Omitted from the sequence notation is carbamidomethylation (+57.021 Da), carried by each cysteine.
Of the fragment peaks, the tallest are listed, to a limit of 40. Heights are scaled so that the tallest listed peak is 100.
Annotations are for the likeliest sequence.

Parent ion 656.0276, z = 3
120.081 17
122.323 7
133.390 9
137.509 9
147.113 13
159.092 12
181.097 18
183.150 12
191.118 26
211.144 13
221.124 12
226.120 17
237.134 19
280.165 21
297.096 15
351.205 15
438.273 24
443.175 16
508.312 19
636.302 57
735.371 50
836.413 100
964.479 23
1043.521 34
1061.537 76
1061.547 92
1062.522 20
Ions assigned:
m/z 147.113: y1 +K
m/z 636.302: y5
m/z 735.371: y6 +V
m/z 836.413: y7 +T
m/z 964.479: y8 +Q
m/z 1061.537: y9 +P
m/z 1043.521: y9-H2O
m/z 351.205: b4-H2O
m/z 183.150: internal PI-CO
m/z 211.144: internal PI
m/z 226.120: internal PQ
m/z 438.273: internal PILN
m/z 508.312: internal PTVPI
First choice: VAPTVPILNPQTVSLCEK
Confidence: 0.90
Elemental formula: C87H148N22O27S | Mass error: +0.2 ppm | Explained intensity: 61% | Backbone bonds with an ion: 6 of 17 | Protein: Lariat debranching enzyme isoform X1 (LOC113501358, A0A7E5WC40) | Location: 347-364 | Order not shown by the fragments: V1-N9, S14-E17

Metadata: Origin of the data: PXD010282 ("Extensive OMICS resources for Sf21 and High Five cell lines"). Species in the dataset: Spodoptera frugiperda and Trichoplusia ni. Conditions of this sample: strain: High Five; material: cells; extract: tryptic peptides, high pH reversed-phase prefractionated; method: MaxQuant Andromeda peak list, HCD FTMS. Proteolytic enzyme: trypsin. Note that fragments of known charge are reported as if singly charged.